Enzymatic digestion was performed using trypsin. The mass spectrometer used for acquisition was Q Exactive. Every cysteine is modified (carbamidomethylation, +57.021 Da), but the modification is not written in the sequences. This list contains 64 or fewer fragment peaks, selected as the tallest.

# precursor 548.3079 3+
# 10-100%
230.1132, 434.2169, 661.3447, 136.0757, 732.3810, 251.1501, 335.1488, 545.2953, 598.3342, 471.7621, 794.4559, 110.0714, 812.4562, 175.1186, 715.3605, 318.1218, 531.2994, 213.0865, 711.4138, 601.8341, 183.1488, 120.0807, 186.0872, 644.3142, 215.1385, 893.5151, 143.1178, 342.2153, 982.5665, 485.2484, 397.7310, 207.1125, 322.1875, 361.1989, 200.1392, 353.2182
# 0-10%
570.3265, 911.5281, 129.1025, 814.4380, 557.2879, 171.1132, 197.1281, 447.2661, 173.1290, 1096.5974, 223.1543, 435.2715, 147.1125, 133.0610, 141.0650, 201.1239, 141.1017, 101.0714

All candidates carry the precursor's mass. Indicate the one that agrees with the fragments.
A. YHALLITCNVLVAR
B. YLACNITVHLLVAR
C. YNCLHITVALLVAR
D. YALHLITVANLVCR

Answer D: YALHLITVANLVCR. Matched b and y ions by option: 5 for A, 1 for B, 1 for C and 12 for D.

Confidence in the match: 0.99
Fragment assignments:
175.1186 y1
335.1488 y2
434.2169 y3
661.3447 y5
732.3810 y6
485.2484 b4
598.3342 b5
711.4138 b6
812.4562 b7
911.5281 b8
982.5665 b9
1096.5974 b10
318.1218 y2-17
644.3142 y5-17
715.3605 y6-17
794.4559 b7-18
397.7310 b7-18^2
893.5151 b8-18
447.2661 b8-18^2
207.1125 a2
143.1178 internal VA-28
171.1132 internal VA
173.1290 internal TV-28
186.0872 internal AN
197.1281 internal IT-18
201.1239 internal TV
215.1385 internal IT
223.1543 internal LH-28
251.1501 internal LH
322.1875 internal ALH
435.2715 internal ALHL
110.0714 immonium H
136.0757 immonium Y